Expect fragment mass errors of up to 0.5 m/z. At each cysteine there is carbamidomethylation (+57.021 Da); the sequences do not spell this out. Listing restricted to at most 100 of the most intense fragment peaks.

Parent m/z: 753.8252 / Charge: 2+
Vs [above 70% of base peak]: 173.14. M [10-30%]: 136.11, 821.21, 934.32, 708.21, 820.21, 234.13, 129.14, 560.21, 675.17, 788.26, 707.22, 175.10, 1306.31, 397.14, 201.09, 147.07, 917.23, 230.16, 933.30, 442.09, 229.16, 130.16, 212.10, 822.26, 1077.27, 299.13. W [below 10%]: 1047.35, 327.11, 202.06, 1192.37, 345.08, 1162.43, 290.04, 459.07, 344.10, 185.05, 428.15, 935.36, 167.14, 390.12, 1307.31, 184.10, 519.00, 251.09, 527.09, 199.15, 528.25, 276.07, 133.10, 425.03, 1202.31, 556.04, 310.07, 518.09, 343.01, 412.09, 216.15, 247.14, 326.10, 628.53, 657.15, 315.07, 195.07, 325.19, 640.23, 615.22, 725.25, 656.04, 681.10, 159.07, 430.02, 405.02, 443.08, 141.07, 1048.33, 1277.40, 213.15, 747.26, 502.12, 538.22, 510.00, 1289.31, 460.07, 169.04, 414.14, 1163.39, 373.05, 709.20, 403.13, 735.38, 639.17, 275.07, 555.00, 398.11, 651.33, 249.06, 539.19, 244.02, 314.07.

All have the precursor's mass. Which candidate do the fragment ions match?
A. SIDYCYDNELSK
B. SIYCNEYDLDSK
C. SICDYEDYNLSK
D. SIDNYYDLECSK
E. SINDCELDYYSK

The answer is E. The b and y ion matches total 6 for A, 4 for B, 5 for C, 7 for D and 15 for E.

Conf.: 99%
Fragment matches: 147.07 = y1 | 234.13 = y2 | 397.14 = y3 | 560.21 = y4 | 675.17 = y5 | 788.26 = y6 | 917.23 = y7 | 459.07 = y7++ | 1077.27 = y8 | 1192.37 = y9 | 201.09 = b2 | 315.07 = b3 | 129.14 = y1-H2O | 216.15 = y2-H2O | 657.15 = y5-H2O | 412.09 = b4-H2O | 173.14 = a2 | 136.11 = imm Y | 398.11 = y3 isotope